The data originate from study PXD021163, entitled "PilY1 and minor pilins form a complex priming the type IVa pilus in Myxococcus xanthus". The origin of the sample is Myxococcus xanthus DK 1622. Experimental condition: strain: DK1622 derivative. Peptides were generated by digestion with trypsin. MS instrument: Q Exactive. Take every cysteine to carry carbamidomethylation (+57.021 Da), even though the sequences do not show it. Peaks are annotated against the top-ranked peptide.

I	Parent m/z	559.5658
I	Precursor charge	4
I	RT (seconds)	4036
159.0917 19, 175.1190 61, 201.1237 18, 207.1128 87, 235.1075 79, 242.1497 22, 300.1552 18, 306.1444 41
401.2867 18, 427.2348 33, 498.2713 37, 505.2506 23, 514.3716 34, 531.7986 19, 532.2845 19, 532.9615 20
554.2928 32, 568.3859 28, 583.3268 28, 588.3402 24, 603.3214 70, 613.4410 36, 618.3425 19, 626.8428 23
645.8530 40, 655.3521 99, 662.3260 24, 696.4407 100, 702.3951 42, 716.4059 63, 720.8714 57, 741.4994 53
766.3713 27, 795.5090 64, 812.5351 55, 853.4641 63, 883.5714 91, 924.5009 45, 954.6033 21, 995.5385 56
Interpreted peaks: 175.1190: y1 +R | 532.2845: y5 | 603.3214: y6 +A | 716.4059: y7 +L | 853.4641: y8 +H | 427.2348: y8^2+ | 924.5009: y9 +A | 995.5385: y10 +A | 498.2713: y10^2+ | 583.3268: y12^2+ +GI | 626.8428: y13^2+ +S | 655.3521: y14^2+ +G | 720.8714: y15^2+ +M | 568.3859: b6 | 696.4407: b8 +AG | 795.5090: b9 +V | 242.1497: int. LGA
Potential peptides:
#1 KVAVLGAGVMGSGIAAHLANSGVR: 99%
PTMs: none; Monoisotopic mass: 2234.2318 Da; Share of listed intensity explained: 51%; Cleavages seen: 13 of 23; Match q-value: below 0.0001; From protein: 3-hydroxyacyl-CoA dehydrogenase (MXAN_5136, Q1D233); Protein positions: 7-30; Species: Myxococcus xanthus; Order not fixed by the main ion series: K1-G6, A7-G8, G13-I14, N20-V23
Probable co-eluting peptide: YAAAQVLLLR (2+), giving 235.1075: b2 | 306.1444: b3 | 401.2867: y3 | 514.3716: y4 | 613.4410: y5 | 741.4994: y6 | 812.5351: y7 | 883.5714: y8 | 954.6033: y9